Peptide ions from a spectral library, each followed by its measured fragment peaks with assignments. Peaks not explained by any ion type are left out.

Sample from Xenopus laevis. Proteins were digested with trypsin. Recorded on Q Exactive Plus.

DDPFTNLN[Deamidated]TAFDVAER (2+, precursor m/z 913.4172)
(175.119, 28) [y1]
(217.133, 33) [int. PF-28]
(245.128, 28) [int. PF]
(328.114, 32) [b3]
(328.164, 11) [int. PFT-18]
(346.175, 22) [int. PFT]
(375.198, 9) [y3]
(460.216, 10) [int. PFTN]
(474.266, 30) [y4]
(475.181, 11) [b4]
(558.224, 7) [b5-18]
(573.303, 6) [int. PFTNL]
(589.291, 7) [y5]
(789.383, 8) [y7-18]
(789.878, 9) [y14-17^2]
(807.398, 22) [y7]
(908.444, 65) [y8]
(1023.475, 100) [y9]
(1136.555, 44) [y10]
(1250.605, 35) [y11]
(1351.658, 29) [y12]
Confidence in the match: confident

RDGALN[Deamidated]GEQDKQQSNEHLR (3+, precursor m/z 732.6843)
(175.118, 56) [y1]
(244.129, 15) [int. DK]
(272.134, 15) [b2]
(288.202, 13) [y2]
(425.259, 49) [y3]
(513.274, 19) [b5]
(570.297, 18) [y9^2]
(628.305, 100) [b6]
(648.297, 14) [b12-18^2]
(657.312, 15) [b12^2]
(721.334, 17) [b13^2]
(726.678, 38) [precursor-18^3]
(727.007, 94) [precursor-17^3]
(755.378, 70) [y6]
(814.363, 42) [b8]
(865.426, 14) [y7-18]
(883.432, 93) [y7]
(942.428, 25) [b9]
(994.475, 17) [y8-17]
(1011.496, 82) [y8]
(1057.445, 71) [b10]
Confidence in the match: confident